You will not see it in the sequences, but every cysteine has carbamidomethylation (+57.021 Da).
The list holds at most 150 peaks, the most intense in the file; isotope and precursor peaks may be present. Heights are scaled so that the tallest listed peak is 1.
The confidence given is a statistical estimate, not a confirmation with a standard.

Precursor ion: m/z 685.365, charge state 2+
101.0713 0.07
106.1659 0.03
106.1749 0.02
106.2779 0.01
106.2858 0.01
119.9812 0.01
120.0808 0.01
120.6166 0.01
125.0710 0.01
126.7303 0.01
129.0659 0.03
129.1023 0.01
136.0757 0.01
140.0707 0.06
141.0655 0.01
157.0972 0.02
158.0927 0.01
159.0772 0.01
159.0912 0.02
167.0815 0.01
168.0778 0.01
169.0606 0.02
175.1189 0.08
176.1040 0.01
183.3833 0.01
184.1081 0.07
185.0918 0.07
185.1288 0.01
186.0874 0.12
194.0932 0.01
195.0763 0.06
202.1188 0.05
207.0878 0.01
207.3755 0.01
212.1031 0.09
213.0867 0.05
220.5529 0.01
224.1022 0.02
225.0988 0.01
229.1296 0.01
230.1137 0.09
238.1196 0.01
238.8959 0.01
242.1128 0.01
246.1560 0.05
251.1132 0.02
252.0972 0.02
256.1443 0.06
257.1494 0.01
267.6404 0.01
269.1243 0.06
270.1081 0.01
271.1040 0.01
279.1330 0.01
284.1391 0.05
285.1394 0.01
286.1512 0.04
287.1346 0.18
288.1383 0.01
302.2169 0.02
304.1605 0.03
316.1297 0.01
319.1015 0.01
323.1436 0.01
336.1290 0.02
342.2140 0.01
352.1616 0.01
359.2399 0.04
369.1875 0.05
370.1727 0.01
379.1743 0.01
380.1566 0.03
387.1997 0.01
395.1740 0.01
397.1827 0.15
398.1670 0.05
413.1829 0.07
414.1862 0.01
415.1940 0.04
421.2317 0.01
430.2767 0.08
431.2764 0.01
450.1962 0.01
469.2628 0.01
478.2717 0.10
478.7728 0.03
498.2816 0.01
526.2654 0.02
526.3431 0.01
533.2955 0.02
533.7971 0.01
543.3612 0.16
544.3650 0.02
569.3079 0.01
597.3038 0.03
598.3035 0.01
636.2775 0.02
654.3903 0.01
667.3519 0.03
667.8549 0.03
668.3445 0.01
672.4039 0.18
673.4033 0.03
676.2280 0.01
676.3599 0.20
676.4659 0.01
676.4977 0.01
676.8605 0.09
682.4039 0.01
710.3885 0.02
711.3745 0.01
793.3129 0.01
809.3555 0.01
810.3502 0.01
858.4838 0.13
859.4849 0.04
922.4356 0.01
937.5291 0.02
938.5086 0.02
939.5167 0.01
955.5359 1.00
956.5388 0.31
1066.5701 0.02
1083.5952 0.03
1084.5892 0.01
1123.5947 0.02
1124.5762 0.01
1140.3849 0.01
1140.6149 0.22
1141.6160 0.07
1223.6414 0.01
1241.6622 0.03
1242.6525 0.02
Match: QTGQPWELALAR
Confidence: almost certain, 99%
Elemental formula: C61H96N18O18; Calculated mass: 1368.7150 Da; Matched intensity: 81%; Observed mass: 1368.715 Da; Stretches of unproven order: none
Fragment matches: 955.5359 = y8, 956.5388 = y8 13C, 1140.6149 = y10, 676.3599 = prec-H2O++, 672.4039 = y6, 287.1346 = b3, 543.3612 = y5, 397.1827 = b4-H2O, 858.4838 = y7, 186.0874 = GQ internal, 478.2717 = y8++, 230.1137 = b2, 212.1031 = b2-H2O, 676.8605 = prec-H2O++ 13C, 430.2767 = y4, 175.1189 = y1, 1141.6160 = y10 13C, 413.1829 = PWE internal, 101.0713 = a1, 269.1243 = b3-H2O, 256.1443 = PW-CO internal, 284.1391 = PW internal, 213.0867 = b2-NH3, 202.1188 = a2, 398.1670 = b4-NH3, 246.1560 = y2, 359.2399 = y3, 415.1940 = b4, 859.4849 = y7 13C, 478.7728 = y8++ 13C, 1083.5952 = y9, 597.3038 = PWELA internal, 1241.6622 = y11, 673.4033 = y6 13C, 938.5086 = y8-NH3, 533.2955 = y9-H2O++, 1123.5947 = y10-NH3, 526.2654 = PWEL internal, 1066.5701 = y9-NH3, 544.3650 = y5 13C, 159.0912 = imm W, 937.5291 = y8-H2O, 710.3885 = PWELAL internal, 654.3903 = y6-H2O, 158.0927 = y1-NH3, 229.1296 = y2-NH3, 387.1997 = a4, 270.1081 = b3-NH3, 809.3555 = b7-H2O, 431.2764 = y4 13C, 288.1383 = b3 13C, 141.0655 = TG-H2O internal, 316.1297 = WE internal, 414.1862 = PWE internal 13C, 533.7971 = y9-H2O++ 13C, 342.2140 = y3-NH3, 1084.5892 = y9 13C, 395.1740 = PWE-H2O internal, 1124.5762 = b10, 939.5167 = y8-NH3 13C, 159.0772 = TG internal, 421.2317 = y7-NH3++, 922.4356 = b8-H2O, 257.1494 = PW-CO internal 13C, 469.2628 = y8-H2O++, 285.1394 = PW internal 13C, 598.3035 = PWELA internal 13C, 185.1288 = LA internal

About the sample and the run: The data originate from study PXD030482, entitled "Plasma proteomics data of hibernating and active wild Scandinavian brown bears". The analysed material came from Ursus arctos arctos. Recorded for this sample: material: blood plasma (EDTA); extract: 50K MWCO filter permeate. Proteins were digested with trypsin. Instrument and fragmentation method: Q Exactive HF, HCD.